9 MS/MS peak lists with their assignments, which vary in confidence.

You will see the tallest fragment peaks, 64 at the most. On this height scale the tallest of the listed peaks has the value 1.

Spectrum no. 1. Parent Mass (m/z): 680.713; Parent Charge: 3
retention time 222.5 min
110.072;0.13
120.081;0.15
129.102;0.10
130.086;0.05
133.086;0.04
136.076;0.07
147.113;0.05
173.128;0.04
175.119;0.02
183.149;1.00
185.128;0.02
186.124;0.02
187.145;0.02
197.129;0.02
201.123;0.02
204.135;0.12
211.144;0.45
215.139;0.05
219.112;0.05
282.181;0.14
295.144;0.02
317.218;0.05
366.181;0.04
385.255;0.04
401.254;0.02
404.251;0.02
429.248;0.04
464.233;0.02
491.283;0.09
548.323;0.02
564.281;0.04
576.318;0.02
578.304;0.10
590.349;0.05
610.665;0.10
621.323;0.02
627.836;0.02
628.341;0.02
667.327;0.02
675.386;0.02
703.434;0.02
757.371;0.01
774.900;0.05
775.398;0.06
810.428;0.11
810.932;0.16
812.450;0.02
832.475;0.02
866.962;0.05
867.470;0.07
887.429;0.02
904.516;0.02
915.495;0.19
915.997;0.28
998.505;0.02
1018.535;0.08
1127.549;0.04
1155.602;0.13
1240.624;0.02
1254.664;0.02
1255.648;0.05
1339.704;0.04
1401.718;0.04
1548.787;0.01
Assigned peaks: 147.113 y1 +K, 204.135 y2 +G, 317.218 y3 +L, 404.251 y4 +S, 491.283 y5 +S, 590.349 y6 +V, 703.434 y7 +I, 832.475 y8 +E, 1018.535 y10 +DA, 1155.602 y11 +H, 578.304 y11++, 1254.664 y12 +V, 627.836 y12++, 1401.718 y13 +F, 1548.787 y14 +F, 774.900 y14++, 810.428 y15++ +A, 866.962 y16++ +L, 915.495 y17++ +P, 610.665 y17+++, 211.144 b2 +PL, 129.102 y1-H2O, 130.086 y1-NH3, 186.124 y2-H2O, 183.149 a2, 173.128 int(SL-CO), 185.128 int(LA), 201.123 int(SL), 219.112 int(AF), 282.181 int(PLA), 295.144 int(FF), 366.181 int(AFF), 429.248 int(PLAF), 576.318 int(PLAFF), 675.386 int(PLAFFV), 110.072 imm. H, 120.081 imm. F, 628.341 y12++ 13C, 775.398 y14++ 13C, 810.932 y15++ 13C, 867.470 y16++ 13C, 915.997 y17++ 13C
Putative IDs:
1. PLPLAFFVHDAEIVSSLGK (0.99)

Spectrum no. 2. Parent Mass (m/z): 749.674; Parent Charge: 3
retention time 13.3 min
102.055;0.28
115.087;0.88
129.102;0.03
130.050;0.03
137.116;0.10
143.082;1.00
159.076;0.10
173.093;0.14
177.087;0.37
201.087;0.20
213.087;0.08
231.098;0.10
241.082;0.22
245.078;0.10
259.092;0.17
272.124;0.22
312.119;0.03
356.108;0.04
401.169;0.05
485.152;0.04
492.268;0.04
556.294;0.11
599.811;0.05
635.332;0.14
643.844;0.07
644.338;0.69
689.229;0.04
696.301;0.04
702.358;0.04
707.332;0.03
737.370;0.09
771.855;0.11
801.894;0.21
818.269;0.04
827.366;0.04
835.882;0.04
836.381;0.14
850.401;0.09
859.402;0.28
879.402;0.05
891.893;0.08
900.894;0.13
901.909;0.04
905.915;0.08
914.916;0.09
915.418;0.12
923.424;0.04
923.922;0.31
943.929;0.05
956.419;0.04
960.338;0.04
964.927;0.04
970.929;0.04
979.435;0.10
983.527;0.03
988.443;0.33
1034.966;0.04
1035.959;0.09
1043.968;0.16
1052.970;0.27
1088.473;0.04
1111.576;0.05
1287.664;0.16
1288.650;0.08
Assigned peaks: 177.087 y2 +SA, 1287.664 y12, 644.338 y12++, 737.370 y14++ +AD, 801.894 y15++ +E, 859.402 y16++ +D, 923.922 y17++ +E, 988.443 y18++ +E, 1052.970 y19++ +E, 1088.473 y20++ +A, 143.082 b2 +AA, 272.124 b3 +E, 401.169 b4 +E, 960.338 b9, 850.401 b15++, 914.916 b16++ +E, 1035.959 b19++ +NGA, 159.076 y2-H2O, 635.332 y12-H2O++, 915.418 y17-NH3++, 979.435 y18-H2O++, 1043.968 y19-H2O++, 905.915 b16-H2O++, 115.087 a2, 173.093 int(AE-CO), 201.087 int(AE), 213.087 int(DP), 231.098 int(TE), 241.082 int(EE-H2O), 245.078 int(ED), 259.092 int(EE), 102.055 imm. E
Putative IDs:
1. AAEEEDEADPKRQ(deam)KTENGASA (0.80)
2. AAEEEDEADPKRQKTEN(deam)GASA (0.20)
The fragments leave the site open.

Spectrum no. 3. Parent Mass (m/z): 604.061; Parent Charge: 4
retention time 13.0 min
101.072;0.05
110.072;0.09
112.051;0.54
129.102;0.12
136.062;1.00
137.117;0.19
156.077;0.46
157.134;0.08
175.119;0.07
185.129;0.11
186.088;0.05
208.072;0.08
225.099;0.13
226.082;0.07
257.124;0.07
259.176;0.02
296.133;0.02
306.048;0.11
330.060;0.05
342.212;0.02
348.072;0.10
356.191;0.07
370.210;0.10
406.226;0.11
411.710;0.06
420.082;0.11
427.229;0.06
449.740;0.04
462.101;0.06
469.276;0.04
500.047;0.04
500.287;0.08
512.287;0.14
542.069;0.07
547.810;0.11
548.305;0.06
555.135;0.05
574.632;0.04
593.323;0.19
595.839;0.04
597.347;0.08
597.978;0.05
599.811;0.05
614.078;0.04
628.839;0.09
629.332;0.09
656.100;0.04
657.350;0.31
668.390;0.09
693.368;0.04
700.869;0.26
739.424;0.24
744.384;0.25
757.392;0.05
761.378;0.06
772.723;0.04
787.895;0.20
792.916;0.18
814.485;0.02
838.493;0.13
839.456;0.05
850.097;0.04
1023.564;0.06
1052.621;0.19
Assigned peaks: 175.119 y1 +R, 814.485 y7, 500.287 y9++ +GQ, 593.323 y11++ +GE, 628.839 y12++ +A, 657.350 y13++ +G, 700.869 y14++ +S, 744.384 y15++ +S, 787.895 y16++ +S, 772.723 y24+++, 427.229 b4, 411.710 b9-NH3++, 599.811 parent-NH3++++, 186.088 int(GAG), 101.072 imm. Q
Putative IDs:
1. PSKNQGGGLSSSGAGEGQGPKKQTR (0.90)

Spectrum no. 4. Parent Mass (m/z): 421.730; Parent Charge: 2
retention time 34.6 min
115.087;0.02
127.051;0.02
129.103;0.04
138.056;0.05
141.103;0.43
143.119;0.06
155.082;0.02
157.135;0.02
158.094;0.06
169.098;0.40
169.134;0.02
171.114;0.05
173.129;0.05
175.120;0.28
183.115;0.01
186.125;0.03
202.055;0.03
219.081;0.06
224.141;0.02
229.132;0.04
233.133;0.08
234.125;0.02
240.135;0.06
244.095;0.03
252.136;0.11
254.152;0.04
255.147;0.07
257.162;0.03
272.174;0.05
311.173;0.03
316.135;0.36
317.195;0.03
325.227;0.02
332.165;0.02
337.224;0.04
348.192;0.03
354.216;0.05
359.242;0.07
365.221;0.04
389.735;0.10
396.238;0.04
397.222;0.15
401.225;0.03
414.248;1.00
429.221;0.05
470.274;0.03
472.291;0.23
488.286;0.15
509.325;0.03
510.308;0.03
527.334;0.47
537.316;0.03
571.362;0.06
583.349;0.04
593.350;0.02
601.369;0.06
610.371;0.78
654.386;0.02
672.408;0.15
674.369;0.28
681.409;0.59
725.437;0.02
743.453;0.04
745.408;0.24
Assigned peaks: 175.120 y1 +R, 317.195 y3 +AA, 414.248 y4 +P, 527.334 y5 +L, 674.369 y6 +M(ox), 745.408 y7 +A, 169.098 b2 +PA, 316.135 b3 +M(ox), 429.221 b4 +L, 158.094 y1-NH3, 229.132 y2-NH3, 396.238 y4-H2O, 397.222 y4-NH3, 510.308 y5-NH3, 610.371 y6-CH4SO, 681.409 y7-CH4SO, 252.136 b3-CH4SO, 365.221 b4-CH4SO, 141.103 a2, 401.225 a4, 389.735 parent-CH4SO++, 219.081 int(AM(ox)), 240.135 int(PAA), 332.165 int(AM(ox)L)
Putative IDs:
1. PAM(ox)LPAAR (0.90)

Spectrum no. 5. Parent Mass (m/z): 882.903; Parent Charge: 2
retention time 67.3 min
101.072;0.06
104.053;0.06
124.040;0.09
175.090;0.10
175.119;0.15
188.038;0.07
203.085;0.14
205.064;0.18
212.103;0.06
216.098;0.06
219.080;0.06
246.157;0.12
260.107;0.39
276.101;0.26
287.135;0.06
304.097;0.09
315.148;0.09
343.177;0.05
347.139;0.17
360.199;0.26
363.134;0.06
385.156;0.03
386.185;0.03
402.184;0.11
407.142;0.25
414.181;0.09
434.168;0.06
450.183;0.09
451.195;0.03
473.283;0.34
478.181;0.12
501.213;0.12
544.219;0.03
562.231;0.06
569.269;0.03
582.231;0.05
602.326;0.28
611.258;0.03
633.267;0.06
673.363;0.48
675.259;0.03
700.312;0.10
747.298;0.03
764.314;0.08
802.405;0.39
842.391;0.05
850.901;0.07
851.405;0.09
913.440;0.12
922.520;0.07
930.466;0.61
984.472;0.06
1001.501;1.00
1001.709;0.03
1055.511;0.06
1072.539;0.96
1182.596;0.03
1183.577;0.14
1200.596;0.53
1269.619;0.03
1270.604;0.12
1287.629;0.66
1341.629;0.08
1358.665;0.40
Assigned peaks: 175.119 y1 +R, 246.157 y2 +A, 360.199 y3 +N, 473.283 y4 +I, 602.326 y5 +E, 673.363 y6 +A, 802.405 y7 +E, 930.466 y8 +Q, 1001.501 y9 +A, 1072.539 y10 +A, 1200.596 y11 +Q, 1287.629 y12 +S, 1358.665 y13 +A, 203.085 b2 +MA, 260.107 b3 +G, 407.142 b4 +M(ox), 478.181 b5 +A, 764.314 b8 +SQA, 913.440 y8-NH3, 984.472 y9-NH3, 1055.511 y10-NH3, 1182.596 y11-H2O, 1183.577 y11-NH3, 1269.619 y12-H2O, 1270.604 y12-NH3, 1341.629 y13-NH3, 414.181 b5-CH4SO, 501.213 b6-CH4SO, 675.259 b7-H2O, 700.312 b8-CH4SO, 175.090 a2, 450.183 a5, 850.901 parent-CH4SO++, 205.064 int(GM(ox)), 216.098 int(SQ), 219.080 int(M(ox)A), 276.101 int(AGM(ox)), 287.135 int(ASQ), 347.139 int(AGM(ox)A), 363.134 int(GM(ox)AS), 434.168 int(M(ox)ASQ), 101.072 imm. Q, 104.053 imm. M, 851.405 parent-CH4SO++ 13C
Putative IDs:
1. MAGM(ox)ASQAAQEAEINAR (0.80)
2. M(ox)AGMASQAAQEAEINAR (0.20)
The fragments leave the site open.

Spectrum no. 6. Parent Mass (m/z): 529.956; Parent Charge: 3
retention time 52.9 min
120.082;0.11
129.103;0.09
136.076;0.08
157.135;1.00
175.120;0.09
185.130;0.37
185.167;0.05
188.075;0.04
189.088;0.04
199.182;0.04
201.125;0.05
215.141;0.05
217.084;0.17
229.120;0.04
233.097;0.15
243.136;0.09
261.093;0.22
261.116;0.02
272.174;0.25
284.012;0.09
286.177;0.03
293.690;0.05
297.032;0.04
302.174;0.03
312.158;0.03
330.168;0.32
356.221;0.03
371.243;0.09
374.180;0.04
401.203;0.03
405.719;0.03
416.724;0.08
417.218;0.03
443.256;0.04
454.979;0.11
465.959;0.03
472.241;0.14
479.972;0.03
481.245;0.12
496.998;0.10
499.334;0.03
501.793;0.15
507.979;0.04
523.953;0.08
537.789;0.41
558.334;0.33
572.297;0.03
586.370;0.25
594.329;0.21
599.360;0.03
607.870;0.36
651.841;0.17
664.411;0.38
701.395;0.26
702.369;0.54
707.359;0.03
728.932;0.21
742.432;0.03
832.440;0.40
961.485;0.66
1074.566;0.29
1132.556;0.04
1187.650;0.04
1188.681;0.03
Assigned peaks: 215.141 y2 +VP, 371.243 y3 +R, 499.334 y4 +K, 586.370 y5 +S, 293.690 y5++, 701.395 y6 +D, 832.440 y7 +M, 416.724 y7++, 961.485 y8 +E, 481.245 y8++, 1074.566 y9 +I, 537.789 y9++, 1187.650 y10 +I, 594.329 y10++, 651.841 y11++ +D, 702.369 y12++ +T, 185.130 b2 +AI, 286.177 b3 +T, 401.203 b4 +D, 472.241 y8-H2O++, 157.135 a2, 523.953 parent-H2O+++, 189.088 int(TD-CO), 201.125 int(DI-CO), 217.084 int(TD), 229.120 int(DI), 233.097 int(EM-CO), 243.136 int(IE), 261.093 int(EM), 312.158 int(ITD-H2O), 330.168 int(ITD), 356.221 int(IIE), 374.180 int(IEM), 443.256 int(ITDI)
Putative IDs:
1. AITDIIEMDSKRVP (0.99)

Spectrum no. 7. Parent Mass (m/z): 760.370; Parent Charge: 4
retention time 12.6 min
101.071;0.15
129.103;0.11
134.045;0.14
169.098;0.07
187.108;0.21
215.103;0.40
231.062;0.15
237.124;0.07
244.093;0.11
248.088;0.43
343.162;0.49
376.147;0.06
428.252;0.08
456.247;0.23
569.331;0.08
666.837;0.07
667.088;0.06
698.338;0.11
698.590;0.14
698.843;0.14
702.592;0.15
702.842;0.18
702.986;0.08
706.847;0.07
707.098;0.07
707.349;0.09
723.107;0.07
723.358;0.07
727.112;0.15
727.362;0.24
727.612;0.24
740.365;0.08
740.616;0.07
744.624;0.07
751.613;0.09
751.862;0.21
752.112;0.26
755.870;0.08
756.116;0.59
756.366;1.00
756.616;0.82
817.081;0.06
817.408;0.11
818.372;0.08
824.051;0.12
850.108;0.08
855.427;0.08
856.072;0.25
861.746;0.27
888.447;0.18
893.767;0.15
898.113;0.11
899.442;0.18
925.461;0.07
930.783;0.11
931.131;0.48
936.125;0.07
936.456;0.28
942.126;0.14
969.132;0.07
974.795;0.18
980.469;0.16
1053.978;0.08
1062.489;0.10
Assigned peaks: 134.045 y1 +D, 248.088 y2 +N, 376.147 y3 +Q, 1062.489 y20++, 824.051 y23+++ +M(ox)AK, 861.746 y24+++ +I, 899.442 y25+++ +I, 942.126 y26+++ +Q, 706.847 y26++++, 980.469 y27+++ +D, 215.103 b2 +VD, 343.162 b3 +Q, 456.247 b4 +I, 569.331 b5 +I, 850.108 b24+++, 888.447 b25+++ +D, 931.131 b26+++ +Q, 231.062 y2-NH3, 1053.978 y20-NH3++, 187.108 a2, 428.252 a4, 755.870 parent-H2O++++, 756.116 parent-NH3++++, 169.098 int(PA), 244.093 int(DQ), 101.071 imm. Q, 707.098 y26++++ 13C, 707.349 y26++++ 13C2, 756.366 parent-NH3++++ 13C, 756.616 parent-NH3++++ 13C2
Putative IDs:
1. VDQIIM(ox)AKPAGGPKPPSGKKDWDDDQND (0.90)

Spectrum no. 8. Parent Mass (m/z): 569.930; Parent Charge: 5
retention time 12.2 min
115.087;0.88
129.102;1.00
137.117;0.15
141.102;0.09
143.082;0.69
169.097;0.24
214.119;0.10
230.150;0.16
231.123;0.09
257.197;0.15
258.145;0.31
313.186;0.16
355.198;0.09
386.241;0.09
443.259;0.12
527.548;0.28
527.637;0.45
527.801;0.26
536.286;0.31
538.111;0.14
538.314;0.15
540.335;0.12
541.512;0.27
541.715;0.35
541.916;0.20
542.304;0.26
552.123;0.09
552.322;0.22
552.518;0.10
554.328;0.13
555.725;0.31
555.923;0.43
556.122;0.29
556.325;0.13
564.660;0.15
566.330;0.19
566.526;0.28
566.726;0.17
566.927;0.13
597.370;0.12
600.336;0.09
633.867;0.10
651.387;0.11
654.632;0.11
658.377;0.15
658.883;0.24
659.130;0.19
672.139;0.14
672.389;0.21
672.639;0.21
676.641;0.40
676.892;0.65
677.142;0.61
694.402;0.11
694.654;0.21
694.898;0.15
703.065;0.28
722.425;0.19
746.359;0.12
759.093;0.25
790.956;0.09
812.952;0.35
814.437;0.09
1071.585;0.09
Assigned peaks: 258.145 y3 +PAA, 386.241 y4 +K, 1071.585 y10, 536.286 y10++, 600.336 y11++ +K, 812.952 y15++, 542.304 y15+++, 703.065 y19+++, 759.093 y21+++ +PA, 541.512 y25^5, 555.725 y26^5 +A, 143.082 b2 +AA, 214.119 b3 +A, 443.259 b5 +TK, 313.186 y6-H2O++, 554.328 b6-NH3, 651.387 b7-NH3, 722.425 b8-NH3, 538.314 b11-H2O++, 115.087 a2, 566.330 parent-H2O^5, 566.526 parent-NH3^5, 355.198 int(PEK), 541.715 y25^5 13C, 541.916 y25^5 13C2, 555.923 y26^5 13C, 556.122 y26^5 13C2, 556.325 y26^5 13C3, 566.726 parent-NH3^5 13C, 566.927 parent-NH3^5 13C2
Putative IDs:
1. AAATKKPAPEKKPAEKKPTTEEKKPAA (0.90)

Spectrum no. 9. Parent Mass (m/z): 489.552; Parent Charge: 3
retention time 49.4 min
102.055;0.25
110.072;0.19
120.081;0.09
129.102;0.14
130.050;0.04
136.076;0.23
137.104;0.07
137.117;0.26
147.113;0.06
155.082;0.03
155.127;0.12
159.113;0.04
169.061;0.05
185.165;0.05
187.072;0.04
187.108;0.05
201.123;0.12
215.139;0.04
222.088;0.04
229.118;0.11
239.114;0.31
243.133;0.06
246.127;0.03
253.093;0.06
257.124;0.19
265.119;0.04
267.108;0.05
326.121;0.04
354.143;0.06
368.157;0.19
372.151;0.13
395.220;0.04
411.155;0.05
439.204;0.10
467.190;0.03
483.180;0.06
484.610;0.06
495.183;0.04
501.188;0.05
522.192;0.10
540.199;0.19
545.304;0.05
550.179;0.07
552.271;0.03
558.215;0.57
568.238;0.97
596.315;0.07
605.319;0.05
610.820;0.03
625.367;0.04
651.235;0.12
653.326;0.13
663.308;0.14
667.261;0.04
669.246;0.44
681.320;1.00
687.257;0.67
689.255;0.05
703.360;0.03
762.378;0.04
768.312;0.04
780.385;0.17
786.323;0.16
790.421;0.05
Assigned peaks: 257.124 y2 +HT, 372.151 y3 +N(deam), 558.215 y5 +GE, 687.257 y6 +E, 786.323 y7 +V, 239.114 b2 +TH, 368.157 b3 +E, 568.238 b5 +AE, 681.320 b6 +I, 780.385 b7 +V, 102.055 y1-H2O, 354.143 y3-H2O, 483.180 y4-H2O, 540.199 y5-H2O, 669.246 y6-H2O, 768.312 y7-H2O, 663.308 b6-H2O, 762.378 b7-H2O, 653.326 a6, 169.061 int(EG-H2O), 187.072 int(EG), 201.123 int(VE-CO), 215.139 int(EI-CO), 229.118 int(VE), 243.133 int(EI), 253.093 int(N(deam)H), 267.108 int(HE), 467.190 int(HEAE), 110.072 imm. H
Putative IDs:
1. THEAEIVEGEN(deam)HT (0.99)

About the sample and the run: Species: Homo sapiens. Fragmentation used: HCD.